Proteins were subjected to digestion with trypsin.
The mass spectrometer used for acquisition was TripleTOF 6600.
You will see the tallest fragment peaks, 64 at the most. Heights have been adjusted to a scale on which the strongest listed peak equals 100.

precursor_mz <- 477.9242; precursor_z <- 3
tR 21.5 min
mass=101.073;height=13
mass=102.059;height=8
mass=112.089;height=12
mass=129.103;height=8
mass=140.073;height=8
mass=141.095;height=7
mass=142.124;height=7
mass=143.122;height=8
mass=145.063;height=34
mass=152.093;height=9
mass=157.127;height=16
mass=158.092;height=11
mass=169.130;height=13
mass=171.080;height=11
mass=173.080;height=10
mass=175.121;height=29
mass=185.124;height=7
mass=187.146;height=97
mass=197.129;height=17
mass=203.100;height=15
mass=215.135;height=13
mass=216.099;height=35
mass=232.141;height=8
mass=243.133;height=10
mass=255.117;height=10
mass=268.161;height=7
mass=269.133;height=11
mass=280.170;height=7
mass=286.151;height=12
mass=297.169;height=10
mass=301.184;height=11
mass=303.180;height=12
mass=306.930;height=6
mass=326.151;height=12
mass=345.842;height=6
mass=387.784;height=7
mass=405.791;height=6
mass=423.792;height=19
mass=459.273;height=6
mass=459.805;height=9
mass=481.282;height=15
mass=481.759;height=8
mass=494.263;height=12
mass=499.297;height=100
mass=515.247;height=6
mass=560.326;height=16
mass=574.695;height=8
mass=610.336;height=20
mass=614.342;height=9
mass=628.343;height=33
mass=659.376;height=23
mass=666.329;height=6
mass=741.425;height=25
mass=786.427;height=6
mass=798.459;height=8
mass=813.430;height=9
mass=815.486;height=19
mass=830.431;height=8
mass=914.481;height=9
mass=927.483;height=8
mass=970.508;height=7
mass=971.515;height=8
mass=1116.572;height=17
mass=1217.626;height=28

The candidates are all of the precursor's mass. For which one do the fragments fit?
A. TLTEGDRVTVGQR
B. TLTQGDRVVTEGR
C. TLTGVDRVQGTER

Option A. Count of matched b and y ions: 11 for A, 5 for B and 4 for C.

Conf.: 99%
Fragment ions:
* 101.073 = immonium Q
* 152.093 = y2++
* 158.092 = y1-NH3+
* 175.121 = y1+
* 187.146 = a2+
* 197.129 = b2-H2O+
* 215.135 = b2+
* 286.151 = y2-NH3+
* 303.180 = y2+
* 459.273 = y4+
* 494.263 = y9++
* 560.326 = y5+
* 659.376 = y6+
* 798.459 = y7-NH3+
* 815.486 = y7+
* 970.508 = y9-NH3+
* 971.515 = y9-NH3+ M+1
* 1116.572 = y10+
* 1217.626 = y11+
Probable co-eluting peptide: SGALEPVAGR, charge 2, m/z 478.76; its peaks: b2+ 145.063, b3+ 216.099, y2+ 232.141, y5+ 499.297, y6+ 628.343, y7+ 741.425